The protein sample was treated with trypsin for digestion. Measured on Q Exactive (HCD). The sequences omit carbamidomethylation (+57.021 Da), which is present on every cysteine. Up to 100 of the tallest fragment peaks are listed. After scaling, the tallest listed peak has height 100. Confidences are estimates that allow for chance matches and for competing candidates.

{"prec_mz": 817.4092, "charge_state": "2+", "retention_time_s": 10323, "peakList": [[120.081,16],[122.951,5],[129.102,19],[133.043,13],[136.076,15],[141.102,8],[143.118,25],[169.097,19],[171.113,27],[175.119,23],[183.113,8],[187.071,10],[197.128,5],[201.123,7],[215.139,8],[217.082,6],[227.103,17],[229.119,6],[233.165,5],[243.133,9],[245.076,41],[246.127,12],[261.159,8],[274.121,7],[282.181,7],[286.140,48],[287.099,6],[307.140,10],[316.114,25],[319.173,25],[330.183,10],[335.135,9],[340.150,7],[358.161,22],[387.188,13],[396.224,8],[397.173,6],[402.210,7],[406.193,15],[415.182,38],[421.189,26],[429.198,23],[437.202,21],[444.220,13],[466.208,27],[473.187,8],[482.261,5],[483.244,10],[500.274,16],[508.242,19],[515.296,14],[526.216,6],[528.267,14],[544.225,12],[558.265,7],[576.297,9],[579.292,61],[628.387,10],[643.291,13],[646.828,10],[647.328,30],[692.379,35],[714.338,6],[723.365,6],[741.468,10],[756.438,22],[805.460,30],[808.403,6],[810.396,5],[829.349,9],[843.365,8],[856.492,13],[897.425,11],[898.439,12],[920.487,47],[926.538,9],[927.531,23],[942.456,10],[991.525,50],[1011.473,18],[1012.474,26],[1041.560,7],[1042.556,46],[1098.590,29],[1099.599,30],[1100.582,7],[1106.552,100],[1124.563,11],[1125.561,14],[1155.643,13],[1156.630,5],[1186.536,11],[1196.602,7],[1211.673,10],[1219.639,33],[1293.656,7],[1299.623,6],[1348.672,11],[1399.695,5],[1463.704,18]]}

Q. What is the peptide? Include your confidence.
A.
1. VADELEADLIVM[+15.9949]GSR [high]

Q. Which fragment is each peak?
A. y1 at 175.119, y3 at 319.173, y4 at 466.208, y7^2+ at 396.224, y10 at 1106.552, y11 at 1219.639, y12 at 1348.672, y13 at 1463.704, b2 at 171.113, b3 at 286.140, b4 at 415.182, b5 at 528.267, b8 at 843.365, y4-CH4SO at 402.210, y10-CH4SO at 1042.556, y11-CH4SO at 1155.643, b4-H2O at 397.173, a2 at 143.118, a4 at 387.188, a5 at 500.274, parent-H2O^2+ at 808.403, int ADE at 316.114, int DEL-H2O at 340.150, int DEL at 358.161, int ADEL at 429.198

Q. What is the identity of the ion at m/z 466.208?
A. The ion y4 accounts for m/z 466.208: the last 4 residues (MGSR), charge 1+.

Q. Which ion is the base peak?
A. The signal at m/z 1106.552 corresponds to y10, namely the last 10 residues (EADLIVMGSR), charge 1+.

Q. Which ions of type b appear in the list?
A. b2, b3, b4, b5 and b8.